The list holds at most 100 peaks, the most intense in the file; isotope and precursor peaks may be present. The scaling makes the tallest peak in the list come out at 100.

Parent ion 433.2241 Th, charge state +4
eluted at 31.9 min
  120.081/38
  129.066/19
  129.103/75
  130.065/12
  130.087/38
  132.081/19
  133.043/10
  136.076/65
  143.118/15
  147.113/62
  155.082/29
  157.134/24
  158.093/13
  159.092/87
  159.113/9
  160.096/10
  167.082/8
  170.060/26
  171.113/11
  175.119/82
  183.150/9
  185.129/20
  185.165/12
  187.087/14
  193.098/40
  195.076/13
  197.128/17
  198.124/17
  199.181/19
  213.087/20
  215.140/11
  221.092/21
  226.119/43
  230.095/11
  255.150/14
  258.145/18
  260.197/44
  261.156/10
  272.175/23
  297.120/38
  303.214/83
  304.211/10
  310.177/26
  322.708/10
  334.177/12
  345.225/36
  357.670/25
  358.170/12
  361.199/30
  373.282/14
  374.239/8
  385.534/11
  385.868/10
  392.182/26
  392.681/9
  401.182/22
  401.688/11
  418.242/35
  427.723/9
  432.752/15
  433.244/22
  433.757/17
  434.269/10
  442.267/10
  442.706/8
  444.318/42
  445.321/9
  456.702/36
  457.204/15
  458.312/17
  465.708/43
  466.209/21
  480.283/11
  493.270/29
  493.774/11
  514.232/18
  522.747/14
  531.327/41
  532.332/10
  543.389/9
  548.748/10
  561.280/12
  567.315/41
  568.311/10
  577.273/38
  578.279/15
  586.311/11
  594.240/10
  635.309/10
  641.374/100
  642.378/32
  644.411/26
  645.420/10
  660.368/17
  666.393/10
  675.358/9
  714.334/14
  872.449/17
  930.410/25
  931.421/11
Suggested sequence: RAAYDHSEPC(+57.02)VAIIK
Estimated probability: 99%
Alternative assignments: none in contention
Modified residues: carbamidomethylation on C10 | Elemental formula: C75H120N22O23S | Calculated mass: 1728.8617 Da | Precursor mass error: +3.2 ppm | Share of listed intensity explained: 30% | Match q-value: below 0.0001 | Order taken from the database: R1-D5
Peak labels: y1-H2O = 129.103; y1-NH3 = 130.087; Imm-C(cam) = 133.043; Imm-Y = 136.076; y1 = 147.113; y2 = 260.197; b6++ = 357.670; b6++ M+1 = 358.170; y3 = 373.282; b7-H2O++ = 392.182; b7-H2O++ M+1 = 392.681; b7++ = 401.182; y4 = 444.318; y4 M+1 = 445.321; b8-H2O++ = 456.702; b8-H2O++ M+1 = 457.204; b8++ = 465.708; b8++ M+1 = 466.209; b9++ = 514.232; y5 = 543.389; b5 = 577.273; b5 M+1 = 578.279; b6 = 714.334; b8 = 930.410; b8 M+1 = 931.421

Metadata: The sample was obtained from Streptomyces peucetius subsp. caesius. Proteins were proteolysed with trypsin. The spectra come from Q Exactive HF, and fragmentation was by HCD.